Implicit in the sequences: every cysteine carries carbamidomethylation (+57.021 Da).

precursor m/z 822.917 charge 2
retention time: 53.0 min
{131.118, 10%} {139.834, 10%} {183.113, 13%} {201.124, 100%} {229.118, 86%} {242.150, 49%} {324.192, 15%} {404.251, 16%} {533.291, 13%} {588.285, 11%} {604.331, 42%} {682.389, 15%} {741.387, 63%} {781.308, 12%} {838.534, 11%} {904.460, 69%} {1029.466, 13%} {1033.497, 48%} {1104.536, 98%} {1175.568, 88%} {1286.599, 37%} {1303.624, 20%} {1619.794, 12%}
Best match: EVLQAAEYHAESGLK (prob. 0.99)
Elemental formula: C72H113N19O25
Monoisotopic mass: 1643.8155 Da
Bond coverage: 9 of 14
Protein: NPL4-like protein 2 (KK1_010904, A0A151TX41)
Order not fixed by the main ion series: E1-V2, Y8-H9, S12-K15
Fragment assignments: {"201.124": "a2", "229.118": "b2", "242.150": "internal-LQ", "324.192": "b3-H2O", "404.251": "y4", "533.291": "y5", "588.285": "y11++", "604.331": "y6", "741.387": "b7", "904.460": "y8", "1033.497": "y9", "1104.536": "y10", "1175.568": "y11", "1286.599": "y12-NH3", "1303.624": "y12"}

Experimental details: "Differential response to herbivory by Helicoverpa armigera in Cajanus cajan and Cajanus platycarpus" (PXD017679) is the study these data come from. The analysed material came from Cajanus cajan. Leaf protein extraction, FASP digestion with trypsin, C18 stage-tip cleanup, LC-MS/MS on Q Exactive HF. Conditions of this sample: material: leaf. enzyme=trypsin. The mass spectrometer used for acquisition was Q Exactive HF.